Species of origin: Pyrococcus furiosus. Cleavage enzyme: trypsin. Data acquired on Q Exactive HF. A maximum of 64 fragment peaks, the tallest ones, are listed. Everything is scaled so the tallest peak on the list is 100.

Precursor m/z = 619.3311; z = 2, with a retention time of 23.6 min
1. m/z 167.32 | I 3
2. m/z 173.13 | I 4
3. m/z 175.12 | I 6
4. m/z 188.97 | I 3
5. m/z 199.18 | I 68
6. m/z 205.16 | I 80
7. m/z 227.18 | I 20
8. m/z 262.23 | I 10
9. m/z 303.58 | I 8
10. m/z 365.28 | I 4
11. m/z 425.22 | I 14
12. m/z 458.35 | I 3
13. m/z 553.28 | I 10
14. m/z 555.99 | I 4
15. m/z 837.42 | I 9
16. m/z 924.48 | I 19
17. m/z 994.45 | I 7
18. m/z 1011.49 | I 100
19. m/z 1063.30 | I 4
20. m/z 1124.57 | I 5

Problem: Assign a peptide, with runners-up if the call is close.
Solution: ILSSGNIQYSR [99%]

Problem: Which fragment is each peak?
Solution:
1011.49,y9
199.18,a2
227.18,b2
425.22,y3
553.28,y4
837.42,y7
994.45,y9-17
175.12,y1
1124.57,y10

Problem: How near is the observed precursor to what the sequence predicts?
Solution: Calculated m/z 619.3304 implies an error of +1.1 ppm.

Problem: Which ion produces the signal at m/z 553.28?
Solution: m/z 553.28 is assigned as y4, that is, the last 4 residues (QYSR), charge 1+.

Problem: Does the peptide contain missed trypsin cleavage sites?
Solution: None were missed.